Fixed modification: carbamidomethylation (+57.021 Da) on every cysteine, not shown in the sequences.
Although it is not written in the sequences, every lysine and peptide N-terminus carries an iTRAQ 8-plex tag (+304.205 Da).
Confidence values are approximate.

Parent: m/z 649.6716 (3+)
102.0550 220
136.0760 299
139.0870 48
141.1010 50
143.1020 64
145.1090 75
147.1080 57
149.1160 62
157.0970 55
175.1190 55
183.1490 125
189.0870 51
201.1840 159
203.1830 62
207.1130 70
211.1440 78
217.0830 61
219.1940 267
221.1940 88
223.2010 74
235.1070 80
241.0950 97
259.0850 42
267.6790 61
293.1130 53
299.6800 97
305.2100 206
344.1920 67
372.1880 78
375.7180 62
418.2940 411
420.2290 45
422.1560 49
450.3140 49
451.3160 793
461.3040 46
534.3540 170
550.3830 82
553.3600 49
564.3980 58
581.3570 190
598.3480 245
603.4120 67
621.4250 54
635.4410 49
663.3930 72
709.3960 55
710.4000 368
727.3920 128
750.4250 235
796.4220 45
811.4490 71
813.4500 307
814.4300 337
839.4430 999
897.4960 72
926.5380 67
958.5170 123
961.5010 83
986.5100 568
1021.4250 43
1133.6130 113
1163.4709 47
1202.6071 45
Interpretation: LYEEFFSEM(+15.99)K (prob. 99%)
Molecular formula: C76[13C]14H135N17[15N]2O26S
Calculated monoisotopic mass: 1945.9957 Da
Error: -1.4 ppm
Share of listed intensity explained: 69%
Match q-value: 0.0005
From protein: Uncharacterized protein (PHATRDRAFT_54686, B7G2A6)
Protein positions: 1047-1056
Taxon: Phaeodactylum tricornutum
Precursor neutral mass: 1945.993 Da
Residues the ladder does not order: none
Ion assignments:
102.0550 → imm E
136.0760 → imm Y
189.0870 → internal SE-28
207.1130 → internal FS-28
217.0830 → internal SE
235.1070 → internal FS
267.6790 → y2-64^2
293.1130 → internal YE
299.6800 → y2^2
305.2100 → tag ion
418.2940 → b1
422.1560 → internal YEE
451.3160 → y1
534.3540 → y2-64
553.3600 → a2
581.3570 → b2
598.3480 → y2
663.3930 → y3-64
710.4000 → b3
727.3920 → y3
750.4250 → y4-64
796.4220 → y4-18
811.4490 → a4
814.4300 → y4
839.4430 → b4
897.4960 → y5-64
958.5170 → a5
961.5010 → y5
986.5100 → b5
1202.6071 → b7-18

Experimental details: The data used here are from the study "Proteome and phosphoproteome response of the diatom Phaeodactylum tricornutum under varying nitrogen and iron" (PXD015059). Organism(s): Phaeodactylum tricornutum. Sample details: material: cells. Proteolysis was carried out with trypsin. Measurements were performed with LTQ Orbitrap Velos as the instrument.